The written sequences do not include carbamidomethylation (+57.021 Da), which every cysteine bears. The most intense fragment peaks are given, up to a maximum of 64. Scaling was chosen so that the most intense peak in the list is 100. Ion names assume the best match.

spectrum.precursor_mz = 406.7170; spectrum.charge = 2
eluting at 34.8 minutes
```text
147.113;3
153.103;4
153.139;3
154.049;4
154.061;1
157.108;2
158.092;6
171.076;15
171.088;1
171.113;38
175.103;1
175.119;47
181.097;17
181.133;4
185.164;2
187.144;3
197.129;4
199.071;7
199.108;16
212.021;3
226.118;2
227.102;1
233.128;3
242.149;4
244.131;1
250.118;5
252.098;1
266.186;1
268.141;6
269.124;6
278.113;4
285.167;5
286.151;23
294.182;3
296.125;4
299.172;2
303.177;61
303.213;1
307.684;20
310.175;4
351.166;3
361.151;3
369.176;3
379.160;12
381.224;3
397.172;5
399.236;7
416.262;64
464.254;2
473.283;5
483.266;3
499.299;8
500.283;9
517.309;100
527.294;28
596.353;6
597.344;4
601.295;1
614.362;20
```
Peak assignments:
y1-H2O	157.11
y1-NH3	158.09
a2	171.08
PT-CO internal	171.11
y1	175.12
PT-H2O internal	181.10
b2	199.07
PT internal	199.11
LQ internal	242.15
b3-H2O	278.11
y2-H2O	285.17
y2-NH3	286.15
b3	296.13
y5-NH3(2+)	299.17
y2	303.18
y5(2+)	307.68
a4	369.18
b4-H2O	379.16
b4	397.17
y3-NH3	399.24
y3	416.26
y4-H2O	499.30
y4-NH3	500.28
y4	517.31
y5-H2O	596.35
y5	614.36
Proposed peptide: [Gln->pyro-Glu]-QSPTLQR
Reliability: 0.99
Calculated mass: 811.4188 Da | Explained intensity: 81% | Source protein: Ubiquitin carboxyl-terminal hydrolase 14 (USP14, P54578) | Protein's organism: Homo sapiens | Residues whose order the peaks leave open: Q1-S2

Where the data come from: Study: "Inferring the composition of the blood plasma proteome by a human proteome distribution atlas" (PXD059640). The sample was obtained from Homo sapiens. Proteolysis was carried out with trypsin. Fragmentation: HCD; instrument: Q Exactive.